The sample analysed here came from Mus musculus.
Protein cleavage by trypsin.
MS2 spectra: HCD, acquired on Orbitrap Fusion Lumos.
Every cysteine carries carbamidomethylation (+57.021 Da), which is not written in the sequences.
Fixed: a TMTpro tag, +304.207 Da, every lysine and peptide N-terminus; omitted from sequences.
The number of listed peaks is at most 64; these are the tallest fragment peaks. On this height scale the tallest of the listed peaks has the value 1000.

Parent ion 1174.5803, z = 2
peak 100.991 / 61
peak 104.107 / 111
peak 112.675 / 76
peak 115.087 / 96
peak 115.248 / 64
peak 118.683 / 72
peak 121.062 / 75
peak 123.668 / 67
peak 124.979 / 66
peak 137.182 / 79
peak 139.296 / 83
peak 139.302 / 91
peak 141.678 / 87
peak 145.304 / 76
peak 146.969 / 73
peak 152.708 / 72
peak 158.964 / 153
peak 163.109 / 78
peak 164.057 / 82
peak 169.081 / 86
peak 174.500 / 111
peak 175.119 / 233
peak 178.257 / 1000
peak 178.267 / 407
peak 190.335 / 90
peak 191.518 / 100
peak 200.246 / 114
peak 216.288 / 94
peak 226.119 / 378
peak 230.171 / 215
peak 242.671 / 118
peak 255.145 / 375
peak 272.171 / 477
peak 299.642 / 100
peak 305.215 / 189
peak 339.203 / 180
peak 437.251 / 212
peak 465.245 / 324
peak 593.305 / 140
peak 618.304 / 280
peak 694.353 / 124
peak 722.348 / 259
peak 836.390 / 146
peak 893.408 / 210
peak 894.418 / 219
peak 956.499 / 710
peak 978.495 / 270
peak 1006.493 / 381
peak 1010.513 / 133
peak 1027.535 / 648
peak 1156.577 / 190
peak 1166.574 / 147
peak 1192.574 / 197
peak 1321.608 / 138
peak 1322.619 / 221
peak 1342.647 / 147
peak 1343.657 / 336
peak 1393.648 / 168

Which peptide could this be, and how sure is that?
CQENGLWEAPQISCVPR, probability 99%

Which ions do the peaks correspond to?
175.119 -> y1; 272.171 -> y2; 618.304 -> y5; 956.499 -> y8; 1027.535 -> y9; 1156.577 -> y10; 1342.647 -> y11; 465.245 -> b1; 593.305 -> b2; 722.348 -> b3; 836.390 -> b4; 893.408 -> b5; 1006.493 -> b6; 1192.574 -> b7; 1321.608 -> b8; 255.145 -> y2-NH3; 1010.513 -> y9-NH3; 437.251 -> a1; 694.353 -> a3; 978.495 -> a6; 226.119 -> internal PQ; 339.203 -> internal PQI; 305.215 -> intact tag; 894.418 -> b5 M+1; 1322.619 -> b8 M+1